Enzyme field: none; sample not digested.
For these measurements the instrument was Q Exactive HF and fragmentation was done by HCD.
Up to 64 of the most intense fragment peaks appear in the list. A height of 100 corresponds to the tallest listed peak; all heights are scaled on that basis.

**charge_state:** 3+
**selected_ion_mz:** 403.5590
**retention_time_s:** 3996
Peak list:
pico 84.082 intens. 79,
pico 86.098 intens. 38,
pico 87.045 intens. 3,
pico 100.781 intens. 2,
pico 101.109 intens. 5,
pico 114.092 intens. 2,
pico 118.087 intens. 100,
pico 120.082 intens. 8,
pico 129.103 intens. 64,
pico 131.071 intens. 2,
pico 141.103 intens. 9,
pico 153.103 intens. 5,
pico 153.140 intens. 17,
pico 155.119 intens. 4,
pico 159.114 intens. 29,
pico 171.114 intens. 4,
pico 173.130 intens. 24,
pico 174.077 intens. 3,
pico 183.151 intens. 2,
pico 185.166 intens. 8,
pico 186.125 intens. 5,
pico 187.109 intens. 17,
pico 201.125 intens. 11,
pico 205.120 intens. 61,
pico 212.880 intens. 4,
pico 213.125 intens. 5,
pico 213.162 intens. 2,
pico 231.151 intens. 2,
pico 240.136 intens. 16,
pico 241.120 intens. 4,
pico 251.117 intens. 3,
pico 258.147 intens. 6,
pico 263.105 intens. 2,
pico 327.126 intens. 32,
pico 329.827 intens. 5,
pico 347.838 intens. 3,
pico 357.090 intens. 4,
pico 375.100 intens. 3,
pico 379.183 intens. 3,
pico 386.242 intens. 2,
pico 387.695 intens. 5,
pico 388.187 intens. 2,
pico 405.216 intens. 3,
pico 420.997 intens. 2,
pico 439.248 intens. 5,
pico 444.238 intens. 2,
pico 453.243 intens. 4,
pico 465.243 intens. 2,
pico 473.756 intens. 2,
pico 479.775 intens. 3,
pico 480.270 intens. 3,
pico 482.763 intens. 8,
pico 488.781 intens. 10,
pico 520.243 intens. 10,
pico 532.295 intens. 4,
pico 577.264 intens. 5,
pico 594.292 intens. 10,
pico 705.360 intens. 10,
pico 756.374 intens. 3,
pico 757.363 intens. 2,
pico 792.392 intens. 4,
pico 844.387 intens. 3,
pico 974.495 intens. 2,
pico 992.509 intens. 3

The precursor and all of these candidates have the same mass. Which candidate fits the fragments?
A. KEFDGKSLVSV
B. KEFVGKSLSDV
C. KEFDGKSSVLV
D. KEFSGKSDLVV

Best fit: A
How many b and y ions match? 9 for A, 4 for B, 7 for C and 5 for D.

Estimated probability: 0.99
Assigned peaks: 84.08 = imm. K-NH3, 86.10 = imm. L/I, 101.11 = a1+, 118.09 = y1+, 120.08 = imm. F, 173.13 = SL-CO internal, 185.17 = LV-CO internal, 186.13 = GK internal, 187.11 = y2-H2O+, 201.13 = SL internal, 205.12 = y2+, 213.16 = LV internal, 240.14 = b2-H2O+, 241.12 = b2-NH3+, 258.15 = b2+, 263.11 = FD internal, 386.24 = GKSL internal, 387.70 = b7-H2O++, 388.19 = b3-NH3+, 405.22 = b3+, 444.24 = b8-H2O++, 453.24 = b8++, 520.24 = b4+, 577.26 = b5+, 705.36 = b6+, 792.39 = b7+